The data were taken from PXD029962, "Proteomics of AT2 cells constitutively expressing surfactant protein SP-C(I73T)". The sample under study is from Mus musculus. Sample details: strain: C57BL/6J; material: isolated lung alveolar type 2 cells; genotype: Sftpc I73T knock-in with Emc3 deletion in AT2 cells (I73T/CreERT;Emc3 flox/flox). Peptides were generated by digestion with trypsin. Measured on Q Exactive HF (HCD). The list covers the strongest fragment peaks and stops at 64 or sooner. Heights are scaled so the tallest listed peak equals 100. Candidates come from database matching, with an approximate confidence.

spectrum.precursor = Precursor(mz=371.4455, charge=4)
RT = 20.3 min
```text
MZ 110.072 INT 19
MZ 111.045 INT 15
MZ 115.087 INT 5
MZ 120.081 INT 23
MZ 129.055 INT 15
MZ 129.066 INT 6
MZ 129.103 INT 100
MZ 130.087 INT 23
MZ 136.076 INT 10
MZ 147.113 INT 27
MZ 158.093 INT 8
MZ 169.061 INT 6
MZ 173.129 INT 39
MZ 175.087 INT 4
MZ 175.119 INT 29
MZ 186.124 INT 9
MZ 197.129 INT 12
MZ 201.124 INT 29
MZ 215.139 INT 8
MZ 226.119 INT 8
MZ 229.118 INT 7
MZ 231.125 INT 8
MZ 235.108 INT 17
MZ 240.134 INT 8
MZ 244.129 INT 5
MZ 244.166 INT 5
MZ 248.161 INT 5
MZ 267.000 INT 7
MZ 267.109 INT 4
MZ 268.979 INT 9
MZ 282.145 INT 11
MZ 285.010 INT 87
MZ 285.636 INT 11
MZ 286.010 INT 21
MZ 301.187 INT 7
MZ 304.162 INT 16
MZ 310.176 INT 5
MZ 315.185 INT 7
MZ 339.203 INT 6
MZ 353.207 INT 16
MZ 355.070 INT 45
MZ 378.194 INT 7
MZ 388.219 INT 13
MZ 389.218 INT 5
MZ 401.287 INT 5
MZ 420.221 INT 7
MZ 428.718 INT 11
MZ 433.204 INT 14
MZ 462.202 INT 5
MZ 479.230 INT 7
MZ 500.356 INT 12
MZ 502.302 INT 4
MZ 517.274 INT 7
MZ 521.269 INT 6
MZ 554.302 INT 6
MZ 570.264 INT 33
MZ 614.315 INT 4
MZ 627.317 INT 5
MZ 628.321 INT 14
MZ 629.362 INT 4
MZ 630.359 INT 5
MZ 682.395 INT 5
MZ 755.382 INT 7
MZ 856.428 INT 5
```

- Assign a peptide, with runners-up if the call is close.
  * EGVVEITGKHEER (99%)

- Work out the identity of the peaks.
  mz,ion
110.072,immonium H
158.093,y1-17
169.061,b2-18
175.119,y1
285.636,y4^2+
304.162,y2
378.194,y6^2+
428.718,y7^2+
433.204,y3
517.274,b10-17^2+
570.264,y4
755.382,y6
856.428,y7